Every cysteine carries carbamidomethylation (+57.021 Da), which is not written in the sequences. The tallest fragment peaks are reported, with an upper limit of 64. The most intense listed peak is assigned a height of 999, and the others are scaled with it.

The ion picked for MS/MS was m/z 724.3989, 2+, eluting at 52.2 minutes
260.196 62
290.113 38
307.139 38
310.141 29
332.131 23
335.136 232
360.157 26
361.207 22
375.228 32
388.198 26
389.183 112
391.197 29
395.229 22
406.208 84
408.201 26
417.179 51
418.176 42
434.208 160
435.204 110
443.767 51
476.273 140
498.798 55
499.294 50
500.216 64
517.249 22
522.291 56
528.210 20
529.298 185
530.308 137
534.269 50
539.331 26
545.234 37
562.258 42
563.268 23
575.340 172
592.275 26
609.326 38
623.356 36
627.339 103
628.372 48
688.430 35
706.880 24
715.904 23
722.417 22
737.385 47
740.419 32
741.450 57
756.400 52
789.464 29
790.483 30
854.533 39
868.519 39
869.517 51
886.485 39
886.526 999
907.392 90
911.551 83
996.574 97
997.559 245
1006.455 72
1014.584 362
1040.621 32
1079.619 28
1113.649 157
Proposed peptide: GNYVQPTIVTDLK
Estimated confidence: almost certain
Other candidates: none in contention
Chemical formula: C65H106N16O21; Theoretical neutral mass: 1446.7718 Da; Mass error: +7.9 ppm; Bonds covered: 9 of 12; Observed mass: 1446.783 Da
Ions assigned: y2 (260.196); a3 (307.139); b3 (335.136); y3 (375.228); int(YVQ) (391.197); a4 (406.208); b4-NH3 (417.179); b4 (434.208); y8 2+ (443.767); y4 (476.273); y9-H2O 2+ (498.798); a5 (534.269); b5-NH3 (545.234); b5 (562.258); y5 (575.340); int(PTIVTD) (627.339); y6 (688.430); y7 (789.464); y8-H2O (868.519); y8 (886.526); y9-H2O (996.574); y9-NH3 (997.559); y9 (1014.584); y10 (1113.649)

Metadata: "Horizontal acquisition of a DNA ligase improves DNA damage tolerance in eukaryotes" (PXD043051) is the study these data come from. The analysed material came from Adineta vaga. Sample details: material: whole animal soluble protein extract. Digestion of the proteins employed trypsin. Spectra were acquired on timsTOF Pro.